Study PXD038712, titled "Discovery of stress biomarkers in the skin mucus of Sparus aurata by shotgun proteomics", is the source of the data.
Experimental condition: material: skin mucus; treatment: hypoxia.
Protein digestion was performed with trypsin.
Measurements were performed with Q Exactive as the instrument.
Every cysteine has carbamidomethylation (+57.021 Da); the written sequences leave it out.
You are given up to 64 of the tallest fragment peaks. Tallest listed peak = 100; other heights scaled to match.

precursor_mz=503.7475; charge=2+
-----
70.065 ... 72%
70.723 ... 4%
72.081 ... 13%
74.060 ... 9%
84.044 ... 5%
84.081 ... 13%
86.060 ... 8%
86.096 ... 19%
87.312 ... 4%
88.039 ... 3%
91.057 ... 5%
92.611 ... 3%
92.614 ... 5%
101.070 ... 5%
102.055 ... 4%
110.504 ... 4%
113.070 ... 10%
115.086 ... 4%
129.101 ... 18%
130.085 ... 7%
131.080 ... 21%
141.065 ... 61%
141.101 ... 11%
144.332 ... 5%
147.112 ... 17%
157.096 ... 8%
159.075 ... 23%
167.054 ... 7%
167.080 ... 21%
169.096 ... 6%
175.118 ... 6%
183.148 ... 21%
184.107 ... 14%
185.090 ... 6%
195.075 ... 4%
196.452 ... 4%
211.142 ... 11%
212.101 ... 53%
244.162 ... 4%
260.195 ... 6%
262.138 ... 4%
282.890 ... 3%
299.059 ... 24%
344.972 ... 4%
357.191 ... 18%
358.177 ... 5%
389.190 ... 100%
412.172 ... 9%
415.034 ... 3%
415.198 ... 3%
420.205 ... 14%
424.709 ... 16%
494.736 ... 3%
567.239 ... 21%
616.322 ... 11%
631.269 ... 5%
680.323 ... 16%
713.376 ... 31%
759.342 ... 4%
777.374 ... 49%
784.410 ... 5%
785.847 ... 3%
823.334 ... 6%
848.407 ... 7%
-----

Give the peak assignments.
y1 +K = 147.11, y2 +D = 262.14, y4 +GT = 420.21, y5 +M[+15.9949] = 567.24, y6 +L = 680.32, y7 +P = 777.37, y7²⁺ = 389.19, y8 +A = 848.41, y8²⁺ = 424.71, b2 +GT = 159.08, y1-H2O = 129.10, y1-NH3 = 130.09, y6-CH4SO = 616.32, y7-CH4SO = 713.38, y7-CH4SO²⁺ = 357.19, y8-CH4SO = 784.41, b2-H2O = 141.07, b3-H2O = 212.10, a2 = 131.08, prec-H2O²⁺ = 494.74, AP-CO internal = 141.10, AP internal = 169.10, PL-CO internal = 183.15, PL internal = 211.14, PLM[+15.9949] internal = 358.18, PLM[+15.9949]G internal = 415.20, PLM[+15.9949]GTD internal = 631.27, imm P = 70.07, imm T = 74.06, imm K-NH3 = 84.08, imm L/I = 86.10, imm D = 88.04

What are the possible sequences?
GTAPLM[+15.9949]GTDK - almost certain, 99%

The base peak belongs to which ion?
The identity of the m/z 389.190 peak is y7²⁺: the last 7 residues (PLMGTDK), charge 2+.

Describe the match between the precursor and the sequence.
The error is +0.3 ppm relative to the theoretical m/z of 503.7473.

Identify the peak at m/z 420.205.
That peak, m/z 420.205, is y4: the last 4 residues (GTDK), charge 1+.

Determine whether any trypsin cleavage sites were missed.
No site was missed.